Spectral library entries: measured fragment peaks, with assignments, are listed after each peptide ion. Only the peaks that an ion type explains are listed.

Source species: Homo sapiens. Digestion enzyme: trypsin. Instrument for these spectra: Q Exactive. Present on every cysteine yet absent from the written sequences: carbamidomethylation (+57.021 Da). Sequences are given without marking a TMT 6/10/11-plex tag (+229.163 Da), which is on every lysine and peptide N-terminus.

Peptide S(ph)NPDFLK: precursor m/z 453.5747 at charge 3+
120.081 767 Imm-F
185.092 40 internal PD-CO
213.086 198 internal PD
230.170 448 intact tag
245.181 22 y2++
359.248 21 y1-NH3
376.275 999 y1
397.168 69 b1
413.233 776 b2-H3PO4
483.215 70 a2
489.358 414 y2
511.210 220 b2
625.312 238 b4-H3PO4
636.427 172 y3
723.288 155 b4
772.378 27 b5-H3PO4
ID confidence: firm, 99%